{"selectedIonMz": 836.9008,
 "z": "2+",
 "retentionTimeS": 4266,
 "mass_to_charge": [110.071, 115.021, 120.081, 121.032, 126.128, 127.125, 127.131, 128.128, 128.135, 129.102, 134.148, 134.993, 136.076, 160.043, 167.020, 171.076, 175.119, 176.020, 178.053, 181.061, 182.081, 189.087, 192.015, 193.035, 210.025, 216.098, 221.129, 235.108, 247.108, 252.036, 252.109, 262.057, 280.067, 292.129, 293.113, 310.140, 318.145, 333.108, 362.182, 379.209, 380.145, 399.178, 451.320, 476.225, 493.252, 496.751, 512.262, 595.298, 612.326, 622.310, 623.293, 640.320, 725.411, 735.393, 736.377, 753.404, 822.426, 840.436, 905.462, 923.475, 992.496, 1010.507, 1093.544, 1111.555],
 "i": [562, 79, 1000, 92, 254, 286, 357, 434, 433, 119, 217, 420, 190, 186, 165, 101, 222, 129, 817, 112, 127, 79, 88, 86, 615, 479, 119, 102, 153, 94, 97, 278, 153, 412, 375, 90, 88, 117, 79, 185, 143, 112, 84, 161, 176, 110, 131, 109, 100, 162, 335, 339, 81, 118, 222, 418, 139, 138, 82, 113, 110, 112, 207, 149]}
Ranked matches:
  QIHNFISTSTFSQY, probability 0.99
Share of listed intensity explained: 45%
Cleavages seen: 7 of 13
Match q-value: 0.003
Protein match: Alcohol dehydrogenase 1 (Adh1, P00329)
Peak identities: y1 (182.081), y2 (310.140), b3 (379.209), b4 (493.252), b5 (640.320), b6 (753.404), b7 (840.436), y2-H2O (292.129), y2-NH3 (293.113), y3-NH3 (380.145), b3-NH3 (362.182), b4-NH3 (476.225), b5-H2O (622.310), b5-NH3 (623.293), b6-H2O (735.393), b6-NH3 (736.377), b7-H2O (822.426), b8-H2O (923.475), b9-H2O (1010.507), b10-H2O (1111.555), a5 (612.326), a6 (725.411), int(HNF) (399.178), int(IHNF) (512.262), immonium H (110.071), immonium F (120.081), immonium Y (136.076)

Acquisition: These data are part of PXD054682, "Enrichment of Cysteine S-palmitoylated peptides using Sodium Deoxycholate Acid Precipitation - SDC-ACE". Species in the dataset: Acyrthosiphon pisum and Mus musculus. Sample conditions: material: tissue membrane protein fraction (pooled TMT mix of six tissues); tmt channels: kidney, heart, brain, liver, brown adipose tissue, white adipose tissue (2 replicates each), tissue mixture; extract: SDC-ACE enriched de-palmitoylated peptides; method: TMTpro labelling, high pH RP fractionation, Orbitrap Exploris 480, HCD; fraction: high pH fraction 01. Digestion: trypsin. Frag. method: HCD.